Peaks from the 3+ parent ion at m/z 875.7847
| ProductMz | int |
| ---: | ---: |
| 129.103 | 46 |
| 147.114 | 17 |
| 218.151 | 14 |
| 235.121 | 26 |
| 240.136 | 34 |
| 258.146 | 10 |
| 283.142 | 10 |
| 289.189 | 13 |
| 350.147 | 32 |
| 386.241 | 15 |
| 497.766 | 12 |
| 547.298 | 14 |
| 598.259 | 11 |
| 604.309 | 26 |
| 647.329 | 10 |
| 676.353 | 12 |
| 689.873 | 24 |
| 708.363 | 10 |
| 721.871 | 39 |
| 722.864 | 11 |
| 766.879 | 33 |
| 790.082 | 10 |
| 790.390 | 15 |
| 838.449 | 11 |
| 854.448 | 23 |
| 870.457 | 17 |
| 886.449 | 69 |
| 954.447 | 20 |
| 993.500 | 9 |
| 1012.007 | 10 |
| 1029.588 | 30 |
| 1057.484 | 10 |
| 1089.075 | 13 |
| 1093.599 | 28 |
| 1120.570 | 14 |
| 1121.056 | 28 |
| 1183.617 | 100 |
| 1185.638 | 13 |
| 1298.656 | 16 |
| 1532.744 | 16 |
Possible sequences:
- KEKPM[Oxidation]LHNVPHDPSLPGQWEAAK	99%
Theoretical neutral mass: 2624.3169 Da
Precursor mass error: +5.8 ppm
Bonds covered: 11 of 22
Species: Saccharomyces cerevisiae
Observed mass: 2624.332 Da
Fragment assignments: 1183.617 (y11), 886.449 (y8), 129.103 (y1-H2O), 721.871 (b12++), 240.136 (b2-H2O), 766.879 (y14++), 350.147 (int. PHD), 1029.588 (b9-CH4SO), 1093.599 (b9), 235.121 (int. PH), 604.309 (y5), 854.448 (precursor-CH4SO+++), 147.114 (y1), 870.457 (b15++), 1298.656 (y12), 1532.744 (y14), 386.241 (b3), 547.298 (b9++), 218.151 (y2), 1120.570 (y20++), 289.189 (y3), 497.766 (b8++), 283.142 (int. PGQ), 258.146 (b2)

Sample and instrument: Source species: Saccharomyces cerevisiae. Sample conditions: material: mitochondria; genotype: fmp40 deletion; method: Orbitrap Exploris 480, DDA positive mode. The peptides result from digestion with trypsin. The fragmentation method was HCD.